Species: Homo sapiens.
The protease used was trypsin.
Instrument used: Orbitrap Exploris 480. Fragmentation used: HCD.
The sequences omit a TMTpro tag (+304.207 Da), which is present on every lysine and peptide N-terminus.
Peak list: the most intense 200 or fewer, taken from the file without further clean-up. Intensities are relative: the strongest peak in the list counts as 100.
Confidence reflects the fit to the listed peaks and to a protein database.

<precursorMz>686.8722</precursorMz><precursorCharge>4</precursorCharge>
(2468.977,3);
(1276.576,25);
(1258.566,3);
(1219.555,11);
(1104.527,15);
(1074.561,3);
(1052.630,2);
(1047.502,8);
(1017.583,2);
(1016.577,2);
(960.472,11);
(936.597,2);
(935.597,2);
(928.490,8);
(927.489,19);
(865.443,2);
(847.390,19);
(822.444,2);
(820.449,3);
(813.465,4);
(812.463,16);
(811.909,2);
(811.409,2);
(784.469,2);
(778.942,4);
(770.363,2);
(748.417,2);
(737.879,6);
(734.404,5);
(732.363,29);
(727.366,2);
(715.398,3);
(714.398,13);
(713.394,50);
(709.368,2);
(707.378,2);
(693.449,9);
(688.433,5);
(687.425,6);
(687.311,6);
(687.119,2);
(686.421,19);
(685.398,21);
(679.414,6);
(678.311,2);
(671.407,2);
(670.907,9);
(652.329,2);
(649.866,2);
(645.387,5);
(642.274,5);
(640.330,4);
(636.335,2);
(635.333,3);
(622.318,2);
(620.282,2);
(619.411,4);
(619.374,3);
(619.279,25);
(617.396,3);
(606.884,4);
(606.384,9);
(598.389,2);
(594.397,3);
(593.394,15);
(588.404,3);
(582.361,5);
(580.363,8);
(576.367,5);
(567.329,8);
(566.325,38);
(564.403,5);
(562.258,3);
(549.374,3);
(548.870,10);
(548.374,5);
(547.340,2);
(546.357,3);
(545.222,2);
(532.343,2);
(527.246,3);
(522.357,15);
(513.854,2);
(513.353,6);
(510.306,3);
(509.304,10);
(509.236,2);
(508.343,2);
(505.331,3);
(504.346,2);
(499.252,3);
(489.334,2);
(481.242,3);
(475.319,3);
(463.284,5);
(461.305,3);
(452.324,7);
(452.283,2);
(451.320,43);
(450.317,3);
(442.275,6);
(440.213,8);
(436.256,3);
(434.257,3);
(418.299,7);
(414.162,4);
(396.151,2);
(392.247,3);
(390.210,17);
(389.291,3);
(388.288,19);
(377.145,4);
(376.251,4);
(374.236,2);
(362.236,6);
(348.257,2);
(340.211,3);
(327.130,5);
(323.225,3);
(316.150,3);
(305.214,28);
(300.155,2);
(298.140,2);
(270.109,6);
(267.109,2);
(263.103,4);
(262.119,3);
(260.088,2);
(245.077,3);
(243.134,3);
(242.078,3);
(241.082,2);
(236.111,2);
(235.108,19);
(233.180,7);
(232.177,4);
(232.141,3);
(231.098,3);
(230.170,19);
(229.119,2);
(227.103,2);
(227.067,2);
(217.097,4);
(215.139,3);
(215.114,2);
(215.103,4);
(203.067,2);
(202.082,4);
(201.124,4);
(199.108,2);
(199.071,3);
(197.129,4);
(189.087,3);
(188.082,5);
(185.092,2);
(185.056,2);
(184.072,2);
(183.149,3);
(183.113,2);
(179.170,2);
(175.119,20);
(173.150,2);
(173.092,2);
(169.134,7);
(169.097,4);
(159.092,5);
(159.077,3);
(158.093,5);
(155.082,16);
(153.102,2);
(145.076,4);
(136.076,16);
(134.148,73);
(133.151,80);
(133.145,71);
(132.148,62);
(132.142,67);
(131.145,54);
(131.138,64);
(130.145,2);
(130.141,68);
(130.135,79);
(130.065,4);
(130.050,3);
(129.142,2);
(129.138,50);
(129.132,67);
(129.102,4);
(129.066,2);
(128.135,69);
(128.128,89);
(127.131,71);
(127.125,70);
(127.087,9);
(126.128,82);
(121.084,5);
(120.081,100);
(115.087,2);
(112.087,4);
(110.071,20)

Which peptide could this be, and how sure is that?
GFGFVDFNSEEDAKAAK (0.99)

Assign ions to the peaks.
120.081 immonium F, 121.084 immonium F iso1, 126.128 reporter, 127.125 reporter, 127.131 reporter, 128.128 reporter, 128.135 reporter, 129.132 reporter, 129.138 reporter, 129.142 reporter, 130.135 reporter, 130.141 reporter, 130.145 reporter, 131.138 reporter, 131.145 reporter, 132.142 reporter, 132.148 reporter, 133.145 reporter, 133.151 reporter, 134.148 reporter, 305.214 cleaved tag, 362.236 b1, 377.145 DFN internal, 451.320 y1, 452.324 y1 iso1, 504.346 y2-H2O, 505.331 y2-NH3, 509.236 FVDF internal, 509.304 b2, 510.306 b2 iso1, 513.353 y4(2+), 513.854 y4(2+) iso1, 522.357 y2, 548.870 y5(2+), 549.374 y5(2+) iso1, 566.325 b3, 567.329 b3 iso1, 576.367 y3-NH3, 593.394 y3, 594.397 y3 iso1, 606.384 y6(2+), 606.884 y6(2+) iso1, 619.374 DAK internal, 670.907 y7(2+), 671.407 y7(2+) iso1, 685.398 a4, 713.394 b4, 714.398 b4 iso1, 715.398 b4 iso2, 748.417 EDAK internal, 778.942 y9(2+), 784.469 a5, 812.463 b5, 813.465 b5 iso1, 927.489 b6, 928.490 b6 iso1, 1074.561 b7

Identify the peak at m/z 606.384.
The peak at m/z 606.384 is the ion y6(2+), which here means the last 6 residues (DAKAAK), charge 2+.

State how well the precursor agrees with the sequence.
From the calculated m/z, 686.8732, an error of -1.5 ppm follows.

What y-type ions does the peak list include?
y1, y2, y3, y4, y5, y6, y7 and y9.

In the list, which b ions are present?
b1, b2, b3, b4, b5, b6 and b7.